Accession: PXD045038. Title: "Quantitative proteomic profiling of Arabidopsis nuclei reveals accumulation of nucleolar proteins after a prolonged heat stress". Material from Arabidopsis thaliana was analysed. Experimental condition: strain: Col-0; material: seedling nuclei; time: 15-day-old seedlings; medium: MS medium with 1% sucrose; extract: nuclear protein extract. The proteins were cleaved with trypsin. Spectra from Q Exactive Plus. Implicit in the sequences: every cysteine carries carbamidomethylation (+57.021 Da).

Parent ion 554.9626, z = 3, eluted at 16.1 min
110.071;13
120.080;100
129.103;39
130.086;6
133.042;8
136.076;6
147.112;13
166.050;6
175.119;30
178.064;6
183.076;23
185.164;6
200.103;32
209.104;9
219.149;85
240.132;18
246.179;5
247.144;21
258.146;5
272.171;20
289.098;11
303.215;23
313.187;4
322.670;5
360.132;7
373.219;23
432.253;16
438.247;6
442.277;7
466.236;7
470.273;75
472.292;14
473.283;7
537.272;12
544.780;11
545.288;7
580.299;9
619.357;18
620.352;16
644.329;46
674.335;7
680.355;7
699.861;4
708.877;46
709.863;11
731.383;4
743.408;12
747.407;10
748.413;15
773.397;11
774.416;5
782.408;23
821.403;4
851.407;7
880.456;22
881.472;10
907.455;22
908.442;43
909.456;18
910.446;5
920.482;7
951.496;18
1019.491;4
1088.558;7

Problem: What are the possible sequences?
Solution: VFGSIAHAHVPDEKR
Reliability: confident, 99%
Competing matches: none

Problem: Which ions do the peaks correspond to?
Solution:
* 110.07 = imm(H)
* 120.08 = imm(F)
* 175.12 = y1
* 209.10 = internal AH
* 219.15 = a2
* 240.13 = internal EK-18
* 247.14 = b2
* 258.15 = internal EK
* 303.22 = y2
* 322.67 = y5^2
* 432.25 = y3
* 544.78 = y9^2
* 580.30 = y10^2
* 644.33 = y5
* 680.36 = y12^2
* 699.86 = y13-18^2
* 708.88 = y13^2
* 743.41 = y6
* 773.40 = y14-18^2
* 782.41 = y14^2
* 880.46 = y7
* 920.48 = b9
* 951.50 = y8
* 1088.56 = y9
Probably co-isolated: AQCQFVTPR, 2+, precursor 553.78. Ions: b2 200.10, y2 272.17, b3 360.13, y3 373.22, y5 619.36, y6 747.41